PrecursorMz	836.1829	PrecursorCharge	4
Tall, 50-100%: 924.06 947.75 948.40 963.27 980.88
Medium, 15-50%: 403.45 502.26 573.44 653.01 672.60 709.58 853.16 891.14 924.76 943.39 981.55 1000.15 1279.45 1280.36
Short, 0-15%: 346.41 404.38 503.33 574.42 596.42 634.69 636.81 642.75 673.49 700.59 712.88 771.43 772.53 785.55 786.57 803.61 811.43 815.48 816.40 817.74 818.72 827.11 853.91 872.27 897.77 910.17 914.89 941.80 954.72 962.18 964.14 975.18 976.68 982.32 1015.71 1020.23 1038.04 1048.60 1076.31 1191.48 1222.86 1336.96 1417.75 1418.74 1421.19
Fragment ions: {"y4": 403.45, "y5 +V": 502.26, "y6 +A": 573.44, "y7 +V": 672.60, "y8 +I": 785.55, "y19 2+": 914.89, "y20 2+ +P": 963.27, "y20 3+": 642.75, "y22 2+ +II": 1076.31, "y25 3+ +SGL": 803.61, "b11": 1191.48, "b11 2+": 596.42, "b12 2+ +I": 653.01, "b13 +I": 1417.75, "b13 2+": 709.58, "b15 2+ +PG": 786.57, "b24 2+": 1222.86, "b25 2+ +I": 1279.45, "b26 3+ +I": 891.14, "b27 3+ +V": 924.06, "b28 2+ +A": 1421.19, "b28 3+": 947.75, "b29 3+ +V": 980.88, "y3 or b3": 346.41, "y4 M+1": 404.38, "y5 M+1": 503.33, "y6 M+1": 574.42, "y7 M+1": 673.49, "b13 M+1": 1418.74}
Leading candidate: SEEEKTTESGLIIPGSASEKPSEGIIVAVGNGR
Assignment confidence: fairly confident, 90%
PTMs: none | Elemental formula: C141H237N39O54 | Calculated mass: 3340.6998 Da | Precursor mass error: +0.8 ppm | Backbone bonds with an ion: 12 of 32 | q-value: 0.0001 | Neutral mass: 3340.702 Da | Stretches of unproven order: S1-E8, S9-L11, S16-G24, G30-R33

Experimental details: The study's record names Bathymodiolus thermophilus and Bathymodiolus azoricus. Experimental condition: material: gill tissue. Peptides were produced with trypsin as the protease. Fragment m/z values are accurate only to about 0.5.